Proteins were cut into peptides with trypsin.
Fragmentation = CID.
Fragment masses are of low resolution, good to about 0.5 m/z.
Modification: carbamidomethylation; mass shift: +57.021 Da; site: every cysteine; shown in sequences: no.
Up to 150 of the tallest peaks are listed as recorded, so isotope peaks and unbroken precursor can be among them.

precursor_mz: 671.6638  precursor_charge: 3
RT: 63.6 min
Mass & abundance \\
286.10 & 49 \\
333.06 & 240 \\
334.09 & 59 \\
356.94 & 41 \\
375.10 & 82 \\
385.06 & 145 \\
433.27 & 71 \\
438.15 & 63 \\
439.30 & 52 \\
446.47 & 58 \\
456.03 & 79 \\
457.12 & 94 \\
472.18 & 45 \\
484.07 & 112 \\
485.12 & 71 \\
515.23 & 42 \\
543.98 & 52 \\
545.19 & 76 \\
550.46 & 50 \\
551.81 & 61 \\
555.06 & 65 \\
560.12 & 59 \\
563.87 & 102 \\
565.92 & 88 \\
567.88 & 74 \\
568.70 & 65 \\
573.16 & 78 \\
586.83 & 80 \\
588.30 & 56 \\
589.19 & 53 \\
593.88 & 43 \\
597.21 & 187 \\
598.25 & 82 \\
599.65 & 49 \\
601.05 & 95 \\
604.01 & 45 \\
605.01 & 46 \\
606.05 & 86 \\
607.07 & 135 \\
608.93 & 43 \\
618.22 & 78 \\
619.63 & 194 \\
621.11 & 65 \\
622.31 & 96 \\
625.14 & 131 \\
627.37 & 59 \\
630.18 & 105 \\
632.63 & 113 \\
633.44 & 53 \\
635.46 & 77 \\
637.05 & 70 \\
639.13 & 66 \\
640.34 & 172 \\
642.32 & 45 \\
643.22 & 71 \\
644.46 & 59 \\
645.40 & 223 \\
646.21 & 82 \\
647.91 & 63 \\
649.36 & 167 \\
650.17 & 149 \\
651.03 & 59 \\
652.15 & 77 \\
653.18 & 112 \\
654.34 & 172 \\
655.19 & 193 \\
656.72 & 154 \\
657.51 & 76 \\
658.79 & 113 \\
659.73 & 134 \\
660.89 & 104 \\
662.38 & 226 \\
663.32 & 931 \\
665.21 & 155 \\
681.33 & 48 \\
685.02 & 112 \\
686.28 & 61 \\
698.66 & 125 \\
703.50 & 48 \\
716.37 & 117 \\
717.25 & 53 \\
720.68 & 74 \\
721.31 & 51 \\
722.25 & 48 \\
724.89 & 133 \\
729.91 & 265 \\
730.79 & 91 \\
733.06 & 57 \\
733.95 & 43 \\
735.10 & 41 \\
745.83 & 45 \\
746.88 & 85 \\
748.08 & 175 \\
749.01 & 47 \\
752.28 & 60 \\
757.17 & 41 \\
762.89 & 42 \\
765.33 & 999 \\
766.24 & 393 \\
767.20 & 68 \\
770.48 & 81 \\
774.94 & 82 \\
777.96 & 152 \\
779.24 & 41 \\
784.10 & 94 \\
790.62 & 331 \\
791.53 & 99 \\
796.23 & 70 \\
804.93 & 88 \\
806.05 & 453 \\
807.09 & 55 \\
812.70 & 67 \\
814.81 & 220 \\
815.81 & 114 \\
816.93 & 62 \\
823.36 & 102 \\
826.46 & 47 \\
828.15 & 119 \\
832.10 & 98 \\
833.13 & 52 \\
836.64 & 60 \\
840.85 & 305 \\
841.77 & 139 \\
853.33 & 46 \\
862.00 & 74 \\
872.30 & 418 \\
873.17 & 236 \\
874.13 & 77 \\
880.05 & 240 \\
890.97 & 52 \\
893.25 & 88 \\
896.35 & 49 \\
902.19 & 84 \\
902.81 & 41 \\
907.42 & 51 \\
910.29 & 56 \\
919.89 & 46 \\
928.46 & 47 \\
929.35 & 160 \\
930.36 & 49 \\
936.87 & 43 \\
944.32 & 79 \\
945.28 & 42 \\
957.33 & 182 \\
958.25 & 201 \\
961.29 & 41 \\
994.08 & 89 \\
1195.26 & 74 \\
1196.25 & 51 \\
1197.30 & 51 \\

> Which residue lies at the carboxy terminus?
That is lysine (K).

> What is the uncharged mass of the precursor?
First m/z − 1.00728, then × 3: 2011.970 Da.

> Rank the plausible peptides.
{"VGLDVAEAQHLM(+15.99)DGLDWK": 0.99}

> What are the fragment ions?
333.06 [y2], 385.06 [b4], 565.92 [y9++], 630.18 [y10++], 698.66 [b13++], 716.37 [y6-NH3], 717.25 [y6-NH3 M+1], 729.91 [y12++], 765.33 [y13++], 806.05 [y14-H2O++], 814.81 [y14++], 840.85 [b16++], 872.30 [y15++]

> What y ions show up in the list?
y2, y9, y10, y12, y13, y14 and y15.

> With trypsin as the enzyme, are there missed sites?
Count: 0.

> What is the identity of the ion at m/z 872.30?
m/z: 872.30 | Ion: y15++ | Description: the last 15 residues (DVAEAQHLMDGLDWK), charge 2+